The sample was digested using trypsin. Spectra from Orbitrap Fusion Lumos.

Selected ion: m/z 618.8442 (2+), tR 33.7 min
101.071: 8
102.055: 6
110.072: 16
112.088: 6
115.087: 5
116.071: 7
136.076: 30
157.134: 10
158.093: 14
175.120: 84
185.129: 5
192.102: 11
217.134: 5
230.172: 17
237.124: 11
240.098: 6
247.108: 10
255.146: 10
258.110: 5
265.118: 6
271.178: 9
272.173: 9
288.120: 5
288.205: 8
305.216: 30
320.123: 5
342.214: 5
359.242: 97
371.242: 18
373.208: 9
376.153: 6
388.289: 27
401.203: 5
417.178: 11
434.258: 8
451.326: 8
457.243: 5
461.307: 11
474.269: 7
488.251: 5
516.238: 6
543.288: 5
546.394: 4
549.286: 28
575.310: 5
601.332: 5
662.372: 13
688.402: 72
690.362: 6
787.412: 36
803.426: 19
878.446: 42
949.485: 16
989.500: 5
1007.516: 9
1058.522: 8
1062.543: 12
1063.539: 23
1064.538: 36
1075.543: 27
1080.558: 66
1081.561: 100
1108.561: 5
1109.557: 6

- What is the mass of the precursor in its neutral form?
  Evaluating 2 × (m/z − 1.00728) gives 1235.674 Da.

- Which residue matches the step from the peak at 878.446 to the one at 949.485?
  Observed difference: 71.039. Matching residue: alanine (A). Residue mass: 71.037.

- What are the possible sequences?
  (tmtpro)-EDLTDAIR
How sure: 99%
Runners-up: -

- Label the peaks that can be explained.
  - 359.242: y3
- 175.120: y1
- 688.402: y6
- 878.446: b5
- 305.216: tag ion
- 549.286: b2
- 803.426: y7
- 949.485: b6
- 158.093: y1-NH3
- 662.372: b3
- 271.178: y2-NH3
- 434.258: b1
- 288.205: y2
- 474.269: y4
- 102.055: immonium E
- 112.088: immonium R-NH3
- 288.120: internal TDA
- 342.214: y3-NH3
- 401.203: internal LTDA
- 457.243: y4-NH3

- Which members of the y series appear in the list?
  y1, y2, y3, y4, y6 and y7.

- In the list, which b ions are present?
  b1, b2, b3, b5 and b6.

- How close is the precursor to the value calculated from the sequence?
  Calculated m/z: 618.8414; error: +4.5 ppm.

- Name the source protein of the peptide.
  Endosome/lysosome-associated apoptosis and autophagy regulator family member 2 (Elapor2, Q3UZV7), residues 377 to 384.